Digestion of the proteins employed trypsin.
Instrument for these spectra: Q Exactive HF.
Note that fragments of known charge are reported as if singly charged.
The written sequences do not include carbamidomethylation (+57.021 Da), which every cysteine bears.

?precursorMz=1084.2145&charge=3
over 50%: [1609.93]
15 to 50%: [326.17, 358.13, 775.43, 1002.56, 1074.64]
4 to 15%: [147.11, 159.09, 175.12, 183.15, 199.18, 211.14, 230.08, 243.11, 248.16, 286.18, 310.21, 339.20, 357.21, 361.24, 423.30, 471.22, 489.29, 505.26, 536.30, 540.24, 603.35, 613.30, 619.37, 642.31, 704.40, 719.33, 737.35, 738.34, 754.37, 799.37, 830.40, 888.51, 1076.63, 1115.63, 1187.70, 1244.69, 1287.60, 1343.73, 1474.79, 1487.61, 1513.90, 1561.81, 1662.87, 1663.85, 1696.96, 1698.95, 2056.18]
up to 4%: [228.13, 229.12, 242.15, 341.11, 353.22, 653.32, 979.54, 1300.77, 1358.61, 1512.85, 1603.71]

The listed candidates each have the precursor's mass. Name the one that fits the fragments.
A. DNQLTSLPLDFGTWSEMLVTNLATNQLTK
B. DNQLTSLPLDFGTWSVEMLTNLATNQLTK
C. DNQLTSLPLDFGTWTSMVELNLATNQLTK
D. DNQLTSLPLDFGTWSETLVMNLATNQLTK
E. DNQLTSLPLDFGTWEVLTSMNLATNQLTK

C, i.e. DNQLTSLPLDFGTWTSMVELNLATNQLTK.

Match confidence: 99%
Peak labels: y1 = 147.11 | W immonium = 159.09 | b2 = 230.08 | y2 = 248.16 | internal LAT = 286.18 | internal PLD = 326.17 | b3-NH3 = 341.11 | b3 = 358.13 | y3 = 361.24 | b4 = 471.22 | y4 = 489.29 | y5 = 603.35 | y6 = 704.40 | b7-H2O = 754.37 | y7 = 775.43 | y8 = 888.51 | y9 = 1002.56 | y10 = 1115.63 | y11 = 1244.69 | y12 = 1343.73 | y13 = 1474.79 | y14 = 1561.81 | y15 = 1662.87